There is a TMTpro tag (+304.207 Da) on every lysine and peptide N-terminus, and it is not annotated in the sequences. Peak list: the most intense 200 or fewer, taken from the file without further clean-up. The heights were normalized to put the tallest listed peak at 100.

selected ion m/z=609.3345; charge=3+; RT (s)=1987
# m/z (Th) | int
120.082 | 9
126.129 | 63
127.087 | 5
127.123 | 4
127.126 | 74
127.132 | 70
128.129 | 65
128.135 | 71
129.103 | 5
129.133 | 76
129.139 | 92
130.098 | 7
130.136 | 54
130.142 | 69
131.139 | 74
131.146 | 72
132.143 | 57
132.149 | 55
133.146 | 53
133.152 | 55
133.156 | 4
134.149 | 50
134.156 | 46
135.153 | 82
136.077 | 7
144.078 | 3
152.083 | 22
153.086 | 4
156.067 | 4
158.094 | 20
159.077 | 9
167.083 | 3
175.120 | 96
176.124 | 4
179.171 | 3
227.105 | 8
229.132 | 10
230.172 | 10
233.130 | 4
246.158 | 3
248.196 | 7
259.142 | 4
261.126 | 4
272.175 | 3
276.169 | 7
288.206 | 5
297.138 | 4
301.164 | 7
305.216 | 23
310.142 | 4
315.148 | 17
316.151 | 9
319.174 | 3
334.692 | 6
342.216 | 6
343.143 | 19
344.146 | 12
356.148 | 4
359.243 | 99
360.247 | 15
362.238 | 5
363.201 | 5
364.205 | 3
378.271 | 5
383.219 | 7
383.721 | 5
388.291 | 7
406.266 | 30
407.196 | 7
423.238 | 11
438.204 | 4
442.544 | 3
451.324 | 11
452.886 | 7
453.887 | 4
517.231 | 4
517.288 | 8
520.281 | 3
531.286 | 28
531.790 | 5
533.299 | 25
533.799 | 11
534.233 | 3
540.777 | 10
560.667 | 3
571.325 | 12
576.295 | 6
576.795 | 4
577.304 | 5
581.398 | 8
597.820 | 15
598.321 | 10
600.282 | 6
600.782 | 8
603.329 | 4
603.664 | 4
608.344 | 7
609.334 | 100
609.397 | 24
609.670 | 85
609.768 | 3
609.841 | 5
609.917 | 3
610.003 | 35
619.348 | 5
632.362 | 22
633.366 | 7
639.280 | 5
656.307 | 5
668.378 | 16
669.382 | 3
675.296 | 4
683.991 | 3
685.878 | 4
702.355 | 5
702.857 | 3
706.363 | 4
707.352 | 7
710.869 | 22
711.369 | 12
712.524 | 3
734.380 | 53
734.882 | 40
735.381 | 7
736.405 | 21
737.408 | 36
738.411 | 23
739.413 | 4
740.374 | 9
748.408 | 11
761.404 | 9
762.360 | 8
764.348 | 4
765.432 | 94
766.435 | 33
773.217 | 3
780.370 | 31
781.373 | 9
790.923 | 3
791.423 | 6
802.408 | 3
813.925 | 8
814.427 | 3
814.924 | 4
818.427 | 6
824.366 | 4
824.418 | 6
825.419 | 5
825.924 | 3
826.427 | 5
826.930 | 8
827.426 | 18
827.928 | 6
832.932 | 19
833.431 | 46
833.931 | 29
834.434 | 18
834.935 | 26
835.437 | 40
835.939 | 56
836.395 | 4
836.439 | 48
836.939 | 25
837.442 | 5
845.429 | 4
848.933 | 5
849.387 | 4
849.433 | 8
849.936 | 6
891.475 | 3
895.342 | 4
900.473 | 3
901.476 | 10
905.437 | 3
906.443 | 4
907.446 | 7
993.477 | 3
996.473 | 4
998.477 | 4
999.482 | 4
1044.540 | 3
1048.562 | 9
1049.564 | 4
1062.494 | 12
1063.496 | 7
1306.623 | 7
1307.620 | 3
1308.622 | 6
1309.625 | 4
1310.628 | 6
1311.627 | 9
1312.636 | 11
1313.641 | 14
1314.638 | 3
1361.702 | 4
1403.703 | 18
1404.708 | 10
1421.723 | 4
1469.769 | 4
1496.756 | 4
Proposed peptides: {"TPEEGSRPPPDLAR": 0.99}
Modifications: only the fixed ones; Formula: C72[13C]7H129N21[15N]2O26; Mass error: +8.9 ppm; Share of listed intensity explained: 66%; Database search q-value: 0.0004; Protein's organism: Mus musculus; Measured neutral mass: 1824.982 Da
Annotated peaks: tag reporter 126.129 | tag reporter 127.123 | tag reporter 127.126 | tag reporter 127.132 | tag reporter 128.129 | tag reporter 128.135 | tag reporter 129.133 | tag reporter 129.139 | tag reporter 130.136 | tag reporter 130.142 | tag reporter 131.139 | tag reporter 131.146 | tag reporter 132.143 | tag reporter 132.149 | tag reporter 133.146 | tag reporter 133.152 | tag reporter 133.156 | tag reporter 134.149 | tag reporter 134.156 | tag reporter 135.153 | y1-NH3+ 158.094 | y1+ 175.120 | y1+ isotope 176.124 | PE internal 227.105 | y2-NH3+ 229.132 | y2+ 246.158 | GSR internal 301.164 | tag ion 305.216 | PPD internal 310.142 | y6++ 334.692 | y3-NH3+ 342.216 | PEE internal 356.148 | y3+ 359.243 | y3+ isotope 360.247 | a1+ 378.271 | y7++ 383.219 | y7++ isotope 383.721 | b1+ 406.266 | PPPD internal 407.196 | PPPDL internal 520.281 | b7++ 531.286 | b7++ isotope 531.790 | y10++ 533.299 | y10++ isotope 533.799 | y5+ 571.325 | y11++ 597.820 | y11++ isotope 598.321 | p-H2O+++ 603.329 | p-H2O+++ isotope 603.664 | p+++ 609.334 | p+++ isotope 609.670 | b3+ 632.362 | b3+ isotope 633.366 | PEEGSR internal 656.307 | y6+ 668.378 | y6+ isotope 669.382 | y13-NH3++ 702.355 | y13-NH3++ isotope 702.857 | y13++ 710.869 | y13++ isotope 711.369 | b11++ 734.380 | b11++ isotope 734.882 | b11++ 2nd isotope 735.381 | y7-NH3+ 748.408 | b4+ 761.404 | y7+ 765.432 | y7+ isotope 766.435 | b12++ 790.923 | b12++ isotope 791.423 | b5+ 818.427 | b7-NH3+ 1044.540 | y10-NH3+ 1048.562 | y10-NH3+ isotope 1049.564 | y13-NH3+ 1403.703 | y13-NH3+ isotope 1404.708

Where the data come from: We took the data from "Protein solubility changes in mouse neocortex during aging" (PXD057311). Species of origin: Mus musculus. Sample details: run type: fraction series; material: neocortex; fraction: basic pH fraction 30. The protease used was trypsin. Acquisition: HCD on Orbitrap Exploris 480.